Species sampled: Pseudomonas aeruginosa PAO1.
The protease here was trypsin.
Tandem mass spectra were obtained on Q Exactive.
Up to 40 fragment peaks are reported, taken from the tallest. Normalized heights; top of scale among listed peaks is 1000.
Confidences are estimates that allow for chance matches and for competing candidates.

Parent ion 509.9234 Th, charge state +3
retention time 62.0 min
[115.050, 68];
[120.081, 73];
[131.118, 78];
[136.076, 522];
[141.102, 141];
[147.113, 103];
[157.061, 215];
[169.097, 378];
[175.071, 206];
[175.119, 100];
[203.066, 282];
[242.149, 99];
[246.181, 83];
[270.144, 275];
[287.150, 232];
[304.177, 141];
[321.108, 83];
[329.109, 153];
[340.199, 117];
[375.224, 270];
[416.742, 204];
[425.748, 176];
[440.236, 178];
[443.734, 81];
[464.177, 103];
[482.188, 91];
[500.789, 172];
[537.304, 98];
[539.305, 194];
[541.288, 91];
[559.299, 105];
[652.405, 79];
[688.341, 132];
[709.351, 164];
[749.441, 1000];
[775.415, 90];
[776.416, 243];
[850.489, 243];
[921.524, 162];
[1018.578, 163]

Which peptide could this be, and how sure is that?
SDSGYPATPLVHQR 99%

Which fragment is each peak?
{"Imm-Y": 136.076, "internal-PA-CO": 141.102, "internal-PA": 169.097, "a2": 175.071, "y1": 175.119, "b2": 203.066, "internal-PAT": 270.144, "b4-H2O": 329.109, "y6++": 375.224, "y7-H2O++": 416.742, "y7++": 425.748, "y3": 440.236, "y9-H2O++": 500.789, "y4": 539.305, "y6": 749.441, "y7": 850.489, "y8": 921.524, "y9": 1018.578}
Likely interfering peptide: FRPGTEEGDYQVK (3+), giving y1 147.113, y2 246.181, b2 304.177, y4 537.304, b5 559.299, b6 688.341, y6 709.351